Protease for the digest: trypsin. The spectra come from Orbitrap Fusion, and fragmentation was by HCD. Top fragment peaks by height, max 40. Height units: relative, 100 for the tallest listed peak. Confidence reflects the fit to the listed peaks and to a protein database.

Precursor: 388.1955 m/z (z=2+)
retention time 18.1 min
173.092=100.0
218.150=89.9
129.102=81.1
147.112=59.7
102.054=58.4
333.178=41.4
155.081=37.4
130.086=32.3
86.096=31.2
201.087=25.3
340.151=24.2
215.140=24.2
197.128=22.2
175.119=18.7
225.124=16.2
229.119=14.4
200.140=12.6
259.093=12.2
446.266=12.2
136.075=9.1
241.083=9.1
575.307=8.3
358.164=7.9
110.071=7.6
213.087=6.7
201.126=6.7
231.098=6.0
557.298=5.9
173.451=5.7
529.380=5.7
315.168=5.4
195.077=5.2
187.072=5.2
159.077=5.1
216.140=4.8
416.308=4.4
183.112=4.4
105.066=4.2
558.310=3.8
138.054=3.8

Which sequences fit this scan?
AEEIDAK - 98%

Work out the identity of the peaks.
a2 at 173.092, y2 at 218.150, y1-H2O at 129.102, y1 at 147.112, Imm-E at 102.054, y3 at 333.178, y1-NH3 at 130.086, Imm-L/I at 86.096, b2 at 201.087, internal EID-H2O at 340.151, internal ID at 229.119, y2-H2O at 200.140, internal EE at 259.093, y4 at 446.266, internal EE-H2O at 241.083, y5 at 575.307, internal EID at 358.164, y2-NH3 at 201.126, internal EE-CO at 231.098, y5-H2O at 557.298, y3-H2O at 315.168, internal DA at 187.072, internal DA-CO at 159.077

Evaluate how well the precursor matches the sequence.
Error +0.6 ppm vs. calculated m/z 388.1953.

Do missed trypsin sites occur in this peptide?
None present.

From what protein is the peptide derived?
V-type proton ATPase subunit E 1 (Atp6v1e1, P50518), residues 27 to 33; number of other genes with the same peptide: 1.